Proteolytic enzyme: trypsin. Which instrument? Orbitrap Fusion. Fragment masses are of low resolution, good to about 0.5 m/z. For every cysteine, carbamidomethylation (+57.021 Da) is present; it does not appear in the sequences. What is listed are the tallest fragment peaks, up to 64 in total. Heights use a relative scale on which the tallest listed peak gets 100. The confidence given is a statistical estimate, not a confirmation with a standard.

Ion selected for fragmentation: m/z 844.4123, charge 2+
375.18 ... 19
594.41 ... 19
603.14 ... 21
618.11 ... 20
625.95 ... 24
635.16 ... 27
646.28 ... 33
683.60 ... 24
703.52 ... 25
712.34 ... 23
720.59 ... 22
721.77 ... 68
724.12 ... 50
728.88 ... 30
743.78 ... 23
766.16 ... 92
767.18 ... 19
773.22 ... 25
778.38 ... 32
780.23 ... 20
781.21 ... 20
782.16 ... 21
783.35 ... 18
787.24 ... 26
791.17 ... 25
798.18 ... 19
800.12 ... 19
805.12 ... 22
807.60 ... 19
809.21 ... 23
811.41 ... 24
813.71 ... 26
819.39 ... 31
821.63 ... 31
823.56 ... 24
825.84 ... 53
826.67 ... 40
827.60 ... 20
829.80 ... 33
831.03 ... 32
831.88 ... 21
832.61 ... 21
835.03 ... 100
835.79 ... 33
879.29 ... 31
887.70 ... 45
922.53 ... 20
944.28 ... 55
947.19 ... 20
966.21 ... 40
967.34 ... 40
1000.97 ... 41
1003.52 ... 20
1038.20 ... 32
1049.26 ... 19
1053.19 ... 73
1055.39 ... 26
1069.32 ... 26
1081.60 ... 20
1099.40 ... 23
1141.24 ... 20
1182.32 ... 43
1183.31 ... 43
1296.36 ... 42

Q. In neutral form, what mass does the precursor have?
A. Subtract 1.00728 from the m/z and multiply the result by 2: 1686.810 Da.

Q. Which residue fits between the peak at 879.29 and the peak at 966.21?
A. The distance between the peaks is 86.92, which fits the residue mass of serine (S), 87.03.

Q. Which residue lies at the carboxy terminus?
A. Arginine, R.

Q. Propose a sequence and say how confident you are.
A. YTQLESSIYDELAR
Posterior probability: 0.99
Other possibilities: none

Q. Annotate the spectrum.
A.
m/z 603.14: y5
m/z 618.11: b5-NH3
m/z 635.16: b5
m/z 712.34: y12++
m/z 766.16: y6
m/z 767.18: y6 M+1
m/z 791.17: b7-H2O
m/z 809.21: b7
m/z 835.03: p-H2O++
m/z 879.29: y7
m/z 966.21: y8
m/z 1053.19: y9
m/z 1182.32: y10

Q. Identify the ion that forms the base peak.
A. Peak m/z 835.03 -> p-H2O++: the whole peptide after loss of water.

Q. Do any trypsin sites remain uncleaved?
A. Zero.

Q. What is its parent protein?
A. Peptidase A1 domain-containing protein (KP509_15G041400, A0A8T2T2S6), residues 313 to 326.

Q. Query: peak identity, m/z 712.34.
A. Peak at m/z 712.34, assigned y12++: the last 12 residues (QLESSIYDELAR), charge 2+.